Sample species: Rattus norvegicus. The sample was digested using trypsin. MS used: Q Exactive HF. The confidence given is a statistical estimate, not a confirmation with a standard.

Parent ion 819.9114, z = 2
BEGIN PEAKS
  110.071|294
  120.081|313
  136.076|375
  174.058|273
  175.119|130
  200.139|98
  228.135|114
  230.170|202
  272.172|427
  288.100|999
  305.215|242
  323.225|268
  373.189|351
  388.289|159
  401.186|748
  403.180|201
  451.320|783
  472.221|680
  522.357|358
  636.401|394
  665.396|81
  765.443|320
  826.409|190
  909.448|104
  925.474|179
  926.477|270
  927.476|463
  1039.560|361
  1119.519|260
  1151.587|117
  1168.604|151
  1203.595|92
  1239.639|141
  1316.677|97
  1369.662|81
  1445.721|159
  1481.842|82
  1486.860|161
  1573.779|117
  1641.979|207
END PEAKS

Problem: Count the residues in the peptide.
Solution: Length: 11 residues.

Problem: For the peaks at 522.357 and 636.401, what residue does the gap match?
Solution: The distance between the peaks is 114.044, which fits the residue mass of asparagine (N), 114.043.

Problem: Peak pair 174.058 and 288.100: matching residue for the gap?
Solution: Gap 114.042: asparagine (N), residue mass 114.043.

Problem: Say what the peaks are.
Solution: 451.320 (y1); 522.357 (y2); 636.401 (y3); 765.443 (y4); 925.474 (y5); 174.058 (b1); 288.100 (b2); 401.186 (b3); 472.221 (b4); 373.189 (a3); 200.139 (internal NL-28); 228.135 (internal NL); 305.215 (tag ion)

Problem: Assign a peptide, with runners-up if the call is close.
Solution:
1. (ac)-MNLAEIC(cam)ENAK(tmtpro) (prob. 99%)

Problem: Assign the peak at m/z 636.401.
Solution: m/z 636.401 is y3: the last 3 residues (NAK), charge 1+.

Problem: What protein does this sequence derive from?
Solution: Katanin p60 ATPase-containing subunit A-like 1 (Katnal1, Q5XIK7), residues 1 to 11.